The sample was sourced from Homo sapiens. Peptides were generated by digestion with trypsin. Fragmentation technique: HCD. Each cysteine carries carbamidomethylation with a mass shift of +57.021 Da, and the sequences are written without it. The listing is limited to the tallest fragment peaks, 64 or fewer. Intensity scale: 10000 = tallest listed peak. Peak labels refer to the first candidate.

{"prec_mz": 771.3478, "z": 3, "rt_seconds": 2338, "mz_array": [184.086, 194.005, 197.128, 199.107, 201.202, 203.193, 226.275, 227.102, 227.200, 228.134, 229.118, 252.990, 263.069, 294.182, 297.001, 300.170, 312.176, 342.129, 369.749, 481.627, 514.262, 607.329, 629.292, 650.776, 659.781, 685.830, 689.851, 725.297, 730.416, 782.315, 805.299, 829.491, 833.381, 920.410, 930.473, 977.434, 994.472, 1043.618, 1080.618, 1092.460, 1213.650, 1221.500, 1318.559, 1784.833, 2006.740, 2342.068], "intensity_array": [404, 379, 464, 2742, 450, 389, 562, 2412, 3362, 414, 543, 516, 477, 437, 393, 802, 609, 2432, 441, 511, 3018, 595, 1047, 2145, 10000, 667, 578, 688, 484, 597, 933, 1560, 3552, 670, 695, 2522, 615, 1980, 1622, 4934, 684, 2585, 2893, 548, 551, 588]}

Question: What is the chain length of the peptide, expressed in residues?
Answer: The peptide has 20 residues.

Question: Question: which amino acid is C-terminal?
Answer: K, that is, lysine.

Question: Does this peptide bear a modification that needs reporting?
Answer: Yes, this peptide has oxidation on M5.

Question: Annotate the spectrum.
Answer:
mz,ion
294.18,y2 +FK
514.26,y4 +YG
629.29,y5 +D
833.38,y7 +GF
920.41,y8 +S
977.43,y9 +G
1092.46,y10 +D
1221.50,y11 +E
1318.56,y12 +P
659.78,y12^2
300.17,b2 +LW
725.30,b5 +YDM[Oxidation]
994.47,b8 +LGV
650.78,y12-H2O^2
930.47,b8-CH4SO
197.13,internal VP
199.11,internal PE-CO
227.10,internal PE
263.07,internal DM[Oxidation]
342.13,internal PED

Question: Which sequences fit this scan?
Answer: LWYDM[Oxidation]LGVPEDGSGFDYGFK
How sure: 99%

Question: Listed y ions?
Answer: y2, y4, y5, y7, y8, y9, y10, y11 and y12.

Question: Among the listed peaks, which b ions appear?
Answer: b2, b5 and b8.

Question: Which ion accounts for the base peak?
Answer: You are looking at y12^2 at m/z 659.781, which corresponds to the last 12 residues (PEDGSGFDYGFK), charge 2+.